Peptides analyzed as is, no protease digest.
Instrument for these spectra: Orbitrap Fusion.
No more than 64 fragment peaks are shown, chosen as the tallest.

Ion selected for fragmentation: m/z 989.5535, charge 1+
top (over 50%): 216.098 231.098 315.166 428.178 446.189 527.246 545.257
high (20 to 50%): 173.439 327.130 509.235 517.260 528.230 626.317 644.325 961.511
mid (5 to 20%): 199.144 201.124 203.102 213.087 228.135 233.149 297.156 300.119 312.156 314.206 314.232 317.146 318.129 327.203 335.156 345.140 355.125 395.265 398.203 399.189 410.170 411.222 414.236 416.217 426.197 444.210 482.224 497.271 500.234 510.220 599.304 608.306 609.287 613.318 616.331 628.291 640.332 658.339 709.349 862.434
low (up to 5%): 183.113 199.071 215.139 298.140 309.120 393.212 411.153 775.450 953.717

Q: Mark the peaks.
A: y2 (233.149), b2 (231.098), b3 (318.129), b4 (446.189), b5 (545.257), b6 (644.325), y2-18 (215.139), b4-18 (428.178), b5-18 (527.246), b5-17 (528.230), b6-18 (626.317), a2 (203.102), a5 (517.260), a6 (616.331), int VV (199.144), int SQ (216.098), int QV (228.135), int SQV-18 (297.156), int VIT (314.206), int SQV (315.166), int ESQ-18 (327.130), int QVV (327.203), int ESQ (345.140), int SQVV (414.236), int ESQV (444.210)

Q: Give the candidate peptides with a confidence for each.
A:
  TESQVVITL [99%]

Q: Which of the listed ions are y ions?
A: y2.

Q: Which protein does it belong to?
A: Protein SGT1 homolog (SUGT1, Q9Y2Z0), residues 179 to 187.